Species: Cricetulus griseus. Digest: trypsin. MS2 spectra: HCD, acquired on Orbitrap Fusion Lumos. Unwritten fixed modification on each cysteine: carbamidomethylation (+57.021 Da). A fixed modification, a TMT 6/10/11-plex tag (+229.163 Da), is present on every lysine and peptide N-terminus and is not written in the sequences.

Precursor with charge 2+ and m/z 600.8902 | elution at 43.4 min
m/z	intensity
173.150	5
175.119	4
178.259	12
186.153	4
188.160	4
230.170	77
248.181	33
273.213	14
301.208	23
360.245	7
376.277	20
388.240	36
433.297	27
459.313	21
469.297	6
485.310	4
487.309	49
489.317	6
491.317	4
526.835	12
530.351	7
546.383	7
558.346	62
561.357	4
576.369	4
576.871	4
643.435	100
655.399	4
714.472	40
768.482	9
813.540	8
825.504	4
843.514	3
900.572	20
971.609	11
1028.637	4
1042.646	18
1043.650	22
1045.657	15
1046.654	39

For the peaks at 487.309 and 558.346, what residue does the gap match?
The residue matching the gap of 71.037 is alanine (A), residue mass 71.037.

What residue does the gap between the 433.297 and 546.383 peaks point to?
The gap is 113.086, which matches leucine or isoleucine (L/I), residue mass 113.084.

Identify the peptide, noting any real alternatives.
ASVAPLGK
Confidence in the match: 99%

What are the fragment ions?
whole tag = 230.170; a1 = 273.213; b1 = 301.208; a2 = 360.245; y1 = 376.277; b2 = 388.240; y2 = 433.297; a3 = 459.313; b3-H2O = 469.297; b3 = 487.309; a4 = 530.351; y3 = 546.383; b4 = 558.346; y4 = 643.435; b5 = 655.399; y5 = 714.472; b6 = 768.482; y6 = 813.540; b7 = 825.504; y7 = 900.572

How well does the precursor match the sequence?
The m/z calculates to 600.8895, so the error is +1.2 ppm.

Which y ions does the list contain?
y1, y2, y3, y4, y5, y6 and y7.

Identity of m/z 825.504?
Ion: b7. m/z: 825.504. Corresponds to the first 7 residues (ASVAPLG), charge 1+.

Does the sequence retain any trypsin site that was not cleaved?
Count: 0.